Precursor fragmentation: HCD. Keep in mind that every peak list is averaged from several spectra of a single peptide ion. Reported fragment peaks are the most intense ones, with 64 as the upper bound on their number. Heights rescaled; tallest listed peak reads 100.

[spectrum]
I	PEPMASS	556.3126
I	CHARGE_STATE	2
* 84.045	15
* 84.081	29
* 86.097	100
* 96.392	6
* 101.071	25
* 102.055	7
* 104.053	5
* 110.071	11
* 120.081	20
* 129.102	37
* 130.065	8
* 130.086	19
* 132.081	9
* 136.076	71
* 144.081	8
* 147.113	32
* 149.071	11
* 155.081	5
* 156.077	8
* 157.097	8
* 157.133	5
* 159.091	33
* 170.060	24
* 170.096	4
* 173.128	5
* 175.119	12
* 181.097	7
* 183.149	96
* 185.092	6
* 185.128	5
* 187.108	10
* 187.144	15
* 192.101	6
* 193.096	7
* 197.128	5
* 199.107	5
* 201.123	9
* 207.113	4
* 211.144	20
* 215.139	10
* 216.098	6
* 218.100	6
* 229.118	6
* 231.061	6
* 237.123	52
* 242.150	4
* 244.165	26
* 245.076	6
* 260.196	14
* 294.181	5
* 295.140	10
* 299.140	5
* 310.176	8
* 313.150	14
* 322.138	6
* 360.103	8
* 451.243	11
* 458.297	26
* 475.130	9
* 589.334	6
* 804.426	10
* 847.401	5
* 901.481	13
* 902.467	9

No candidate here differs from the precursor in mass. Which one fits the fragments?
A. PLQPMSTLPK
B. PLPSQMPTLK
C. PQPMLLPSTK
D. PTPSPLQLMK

Chosen: B (PLPSQMPTLK). Looking at matched b and y ions, we get 6 for A, 8 for B, 1 for C and 2 for D.

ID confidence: firm
Fragment matches: 147.113 y1, 260.196 y2, 458.297 y4, 589.334 y5, 804.426 y7, 901.481 y8, 451.243 y8^2, 211.144 b2, 129.102 y1-H2O, 130.086 y1-NH3, 183.149 a2, 295.140 internal PSQ-H2O, 313.150 internal PSQ, 84.045 imm. Q-NH3, 84.081 imm. K-NH3, 86.097 imm. L/I, 101.071 imm. Q, 104.053 imm. M